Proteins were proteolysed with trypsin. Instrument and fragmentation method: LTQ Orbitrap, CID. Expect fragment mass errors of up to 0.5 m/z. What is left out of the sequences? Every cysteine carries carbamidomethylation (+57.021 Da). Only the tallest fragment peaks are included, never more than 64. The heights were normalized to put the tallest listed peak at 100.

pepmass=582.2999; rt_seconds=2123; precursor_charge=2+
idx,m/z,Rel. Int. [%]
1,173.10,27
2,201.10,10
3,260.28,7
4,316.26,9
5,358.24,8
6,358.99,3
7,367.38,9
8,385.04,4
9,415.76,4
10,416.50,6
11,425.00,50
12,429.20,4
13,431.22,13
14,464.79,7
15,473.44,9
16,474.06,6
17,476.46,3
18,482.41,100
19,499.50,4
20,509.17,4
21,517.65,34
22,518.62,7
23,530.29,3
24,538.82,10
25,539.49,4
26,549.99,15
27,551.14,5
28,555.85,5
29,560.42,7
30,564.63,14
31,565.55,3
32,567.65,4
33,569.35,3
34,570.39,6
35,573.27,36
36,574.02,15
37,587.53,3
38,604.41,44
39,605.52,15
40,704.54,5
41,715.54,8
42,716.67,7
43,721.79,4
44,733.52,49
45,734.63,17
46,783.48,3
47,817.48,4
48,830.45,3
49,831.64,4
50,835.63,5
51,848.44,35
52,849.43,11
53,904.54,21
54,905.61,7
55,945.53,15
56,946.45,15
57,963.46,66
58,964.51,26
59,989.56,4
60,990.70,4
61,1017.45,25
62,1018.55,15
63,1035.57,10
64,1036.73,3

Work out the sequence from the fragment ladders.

Given a precursor m/z of 582.2999 and a charge of 2+, the neutral mass equals 1162.585 Da.

From a start of water plus a proton (19.018), the y ions read from the C-terminal end:
y2 260.28: +241.26 = a gap consistent with K/Q + L/I
y4 517.65: +257.37 = a gap consistent with A + W, or C(+57.02) + P, or E + K/Q, or R + T
y5 604.41: +86.76 = S
y6 733.52: +129.11 = E
y7 848.44: +114.92 = D
y8 963.46: +115.02 = D
From: last y ion; to: whole peptide (MH+); difference: 200.13 = a gap consistent with A + E, or L/I + S, or T + V

In the b series, reading runs from the N-terminus and begins at a proton (1.007):
b2 201.10: +200.09 = a gap consistent with A + E, or L/I + S, or T + V
b3 316.26: +115.16 = D
b4 431.22: +114.96 = D
b5 560.42: +129.20 = E
b? 904.54: +344.12 = an open gap
b? 1017.45: +112.91 = L/I
Subtract the last b ion from the whole peptide (MH+, less water): 128.13 = K/Q

Putting the steps together: <gap 200.09>DDES<gap 257.37>L(K/Q). This is not a full sequence. L = Leu or Ile.

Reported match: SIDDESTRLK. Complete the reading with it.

200.09: SI, 200.116 by calculation
257.37: TR, 257.149 by calculation
Calculated mass 1162.583 Da; observed 1162.585 Da.

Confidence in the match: 0.99
Fragment annotation:
260.28	y2
517.65	y4
604.41	y5
733.52	y6
367.38	y6(2+)
848.44	y7
425.00	y7(2+)
963.46	y8
482.41	y8(2+)
538.82	y9(2+)
201.10	b2
316.26	b3
431.22	b4
560.42	b5
904.54	b8
1017.45	b9
499.50	y4-H2O
587.53	y5-NH3
715.54	y6-H2O
358.24	y6-H2O(2+)
830.45	y7-H2O
945.53	y8-H2O
473.44	y8-H2O(2+)
173.10	a2
989.56	a9
573.27	precursor-H2O(2+)
518.62	y4+i
605.52	y5+i
734.63	y6+i
849.43	y7+i
905.61	b8+i
964.51	y8+i
1018.55	b9+i